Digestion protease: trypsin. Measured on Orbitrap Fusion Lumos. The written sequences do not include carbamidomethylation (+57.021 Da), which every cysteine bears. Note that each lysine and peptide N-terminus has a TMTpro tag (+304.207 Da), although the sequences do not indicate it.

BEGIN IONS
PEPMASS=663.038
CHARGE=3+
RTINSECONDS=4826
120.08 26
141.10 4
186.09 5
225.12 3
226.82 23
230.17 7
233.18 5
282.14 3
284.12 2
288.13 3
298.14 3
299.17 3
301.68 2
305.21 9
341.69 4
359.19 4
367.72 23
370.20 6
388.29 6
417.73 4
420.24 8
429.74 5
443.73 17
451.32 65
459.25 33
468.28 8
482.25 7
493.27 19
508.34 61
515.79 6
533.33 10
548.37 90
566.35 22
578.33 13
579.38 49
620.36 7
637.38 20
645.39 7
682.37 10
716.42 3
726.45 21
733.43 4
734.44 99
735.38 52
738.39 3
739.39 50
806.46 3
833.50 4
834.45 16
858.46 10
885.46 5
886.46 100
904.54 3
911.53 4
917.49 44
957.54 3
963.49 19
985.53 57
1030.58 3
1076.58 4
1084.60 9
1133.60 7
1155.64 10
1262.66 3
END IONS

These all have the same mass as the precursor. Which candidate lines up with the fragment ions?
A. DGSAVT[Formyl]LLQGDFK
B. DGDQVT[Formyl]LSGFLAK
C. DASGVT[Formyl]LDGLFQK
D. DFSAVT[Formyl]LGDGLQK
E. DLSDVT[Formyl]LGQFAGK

The answer is E.

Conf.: 0.90
Ions assigned: imm F (120.08); LGQ internal (299.17); whole tag (305.21); b1+ (420.24); y1+ (451.32); y2+ (508.34); b2+ (533.33); y3+ (579.38); b3+ (620.36); y4+ (726.45); b4+ (735.38); a5+ (806.46); b5+ (834.45); y6+ (911.53); b6+ (963.49); b7+ (1076.58); b8+ (1133.60)